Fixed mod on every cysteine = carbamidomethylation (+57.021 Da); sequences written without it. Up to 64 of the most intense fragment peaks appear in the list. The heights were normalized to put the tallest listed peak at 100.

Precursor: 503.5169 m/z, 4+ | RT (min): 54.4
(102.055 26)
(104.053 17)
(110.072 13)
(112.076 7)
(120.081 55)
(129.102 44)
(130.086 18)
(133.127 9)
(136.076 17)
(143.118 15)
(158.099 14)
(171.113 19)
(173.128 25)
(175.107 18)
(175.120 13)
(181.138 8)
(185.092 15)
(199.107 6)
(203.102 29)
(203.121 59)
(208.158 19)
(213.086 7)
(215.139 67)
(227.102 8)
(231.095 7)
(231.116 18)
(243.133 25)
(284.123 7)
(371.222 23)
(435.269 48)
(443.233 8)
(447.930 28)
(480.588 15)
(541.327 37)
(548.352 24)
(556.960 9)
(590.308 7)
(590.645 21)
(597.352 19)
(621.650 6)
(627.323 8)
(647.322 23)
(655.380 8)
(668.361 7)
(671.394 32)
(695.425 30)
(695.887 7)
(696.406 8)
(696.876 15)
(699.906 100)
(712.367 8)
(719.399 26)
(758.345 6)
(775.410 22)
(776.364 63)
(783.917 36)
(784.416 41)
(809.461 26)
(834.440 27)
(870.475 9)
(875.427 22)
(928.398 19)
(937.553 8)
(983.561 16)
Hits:
  LETTEEDKQKNFLFLR - 99%
Mods: none
Elemental formula: C90H143N23O29
Monoisotopic mass: 2010.0422 Da
Precursor error: -1.8 ppm
Backbone bonds with an ion: 11 of 15
From protein: tRNA methyltransferase 10 homolog C (TRMT10C, Q7L0Y3)
Residues: 166-181
Taxon: Homo sapiens
Measured neutral mass: 2010.038 Da
Order not fixed by the main ion series: L1-E2, E6-D7, K8-Q9, F14-L15
Ions assigned:
m/z 102.055: imm. E
m/z 120.081: imm. F
m/z 175.120: y1
m/z 215.139: a2
m/z 243.133: b2
m/z 435.269: y3
m/z 548.352: y4
m/z 590.308: y14³⁺
m/z 597.352: y9²⁺
m/z 695.425: y5
m/z 719.399: y11²⁺
m/z 775.410: y12-NH3²⁺
m/z 783.917: y12²⁺
m/z 784.416: y12²⁺+i
m/z 809.461: y6
m/z 834.440: y13²⁺
m/z 937.553: y7

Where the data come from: The biological material was derived from Homo sapiens. Experimental condition: extract: whole proteome; method: triplex SILAC (light/medium/heavy), basic reversed-phase fractionation, Q Exactive; silac mix: light lenalidomide 1 uM, medium lenalidomide 10 uM, heavy DMSO; fraction: 09. Fragmented by HCD.